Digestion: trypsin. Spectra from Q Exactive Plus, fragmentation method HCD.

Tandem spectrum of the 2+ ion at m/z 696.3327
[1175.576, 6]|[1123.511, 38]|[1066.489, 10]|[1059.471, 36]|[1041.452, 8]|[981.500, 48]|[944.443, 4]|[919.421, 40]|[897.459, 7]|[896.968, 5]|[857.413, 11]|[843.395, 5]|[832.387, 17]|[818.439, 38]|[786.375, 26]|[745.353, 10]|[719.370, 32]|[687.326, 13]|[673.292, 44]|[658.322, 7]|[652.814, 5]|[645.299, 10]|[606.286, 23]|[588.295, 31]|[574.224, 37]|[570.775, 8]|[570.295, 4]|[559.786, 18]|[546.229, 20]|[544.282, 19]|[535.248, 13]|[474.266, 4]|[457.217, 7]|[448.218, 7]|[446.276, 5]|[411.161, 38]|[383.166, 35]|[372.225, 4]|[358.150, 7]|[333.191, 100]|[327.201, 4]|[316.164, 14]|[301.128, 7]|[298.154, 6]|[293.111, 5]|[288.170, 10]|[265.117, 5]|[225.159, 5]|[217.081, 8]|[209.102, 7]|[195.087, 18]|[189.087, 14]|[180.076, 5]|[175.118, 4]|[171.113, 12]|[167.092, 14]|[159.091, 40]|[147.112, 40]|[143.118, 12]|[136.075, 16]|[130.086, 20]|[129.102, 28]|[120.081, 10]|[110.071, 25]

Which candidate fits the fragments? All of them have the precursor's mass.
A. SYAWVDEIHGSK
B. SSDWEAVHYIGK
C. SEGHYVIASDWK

SEGHYVIASDWK, candidate C. Matched b and y fragment ions: 2 for A, 2 for B and 20 for C.

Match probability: 99%
Interpreted peaks:
| m/z | ion |
|---|---|
| 110.07 | immonium H |
| 129.10 | y1-H2O |
| 130.09 | y1-NH3 |
| 136.08 | immonium Y |
| 147.11 | y1 |
| 159.09 | immonium W |
| 167.09 | int(GH-CO) |
| 189.09 | a2 |
| 195.09 | int(GH) |
| 217.08 | b2 |
| 301.13 | int(HY) |
| 316.16 | y2-NH3 |
| 333.19 | y2 |
| 358.15 | int(GHY) |
| 383.17 | a4 |
| 411.16 | b4 |
| 448.22 | y3 |
| 457.22 | int(GHYV) |
| 535.25 | y4 |
| 546.23 | a5 |
| 559.79 | y9²⁺ |
| 574.22 | b5 |
| 588.30 | y10²⁺ |
| 606.29 | y5 |
| 645.30 | a6 |
| 652.81 | y11²⁺ |
| 673.29 | b6 |
| 687.33 | prec-H2O²⁺ |
| 719.37 | y6 |
| 786.38 | b7 |
| 818.44 | y7 |
| 857.41 | b8 |
| 944.44 | b9 |
| 981.50 | y8 |
| 1041.45 | b10-H2O |
| 1059.47 | b10 |
| 1175.58 | y10 |
Apparently also in the isolation window: GLVGFSSSNPGTNR [z=2] - b2 171.11, y1 175.12, b4 327.20, y5 544.28, y6 658.32, y7 745.35, y8 832.39, y9 919.42, y10 1066.49, y11 1123.51